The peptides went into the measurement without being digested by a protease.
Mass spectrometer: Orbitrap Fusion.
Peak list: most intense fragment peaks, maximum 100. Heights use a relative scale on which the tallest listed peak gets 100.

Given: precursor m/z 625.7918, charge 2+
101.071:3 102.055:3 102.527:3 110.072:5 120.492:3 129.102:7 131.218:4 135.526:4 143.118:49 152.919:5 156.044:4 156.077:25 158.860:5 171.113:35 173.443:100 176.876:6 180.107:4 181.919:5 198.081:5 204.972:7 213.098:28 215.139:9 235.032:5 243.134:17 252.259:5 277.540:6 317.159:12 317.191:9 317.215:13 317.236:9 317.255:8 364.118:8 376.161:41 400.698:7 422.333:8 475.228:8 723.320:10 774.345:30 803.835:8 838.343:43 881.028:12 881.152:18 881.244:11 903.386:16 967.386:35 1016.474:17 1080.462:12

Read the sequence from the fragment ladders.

Precursor m/z 625.7918, charge 2+, neutral mass 1249.569 Da.

y ladder from the C-terminus, baseline water + proton = 19.018:
y1 156.077: +137.059 = H
y2 213.098: +57.021 = G
y3 376.161: +163.063 = Y
y4 475.228: +99.067 = V
y6 723.320: +248.092 = a gap that may be M(+15.99) + T (this step gives no order)
y7 838.343: +115.023 = D
y8 967.386: +129.043 = E
y9 1080.462: +113.076 = L/I
Gap from the last y ion to MH+: 170.11 = a gap that may be A + V, or G + L/I (this step gives no order)

Partial sequence: <170.11>LED<248.092>VYGH. I and L are not distinguished.

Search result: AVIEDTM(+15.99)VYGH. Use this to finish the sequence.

170.11 Da is AV, whose residues add up to 170.106.
248.092 Da is TM(+15.99), whose residues add up to 248.083.
Total: 1249.565 Da calculated, 1249.569 Da from the precursor.

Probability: 99%
Annotated peaks:
156.077 y1
213.098 y2
376.161 y3
475.228 y4
723.320 y6
838.343 y7
967.386 y8
1080.462 y9
171.113 b2
774.345 y7-CH4SO
903.386 y8-CH4SO
1016.474 y9-CH4SO
143.118 a2
215.139 internal IE-CO
243.134 internal IE
364.118 internal DTM(+15.99)
102.055 Imm-E
110.072 Imm-H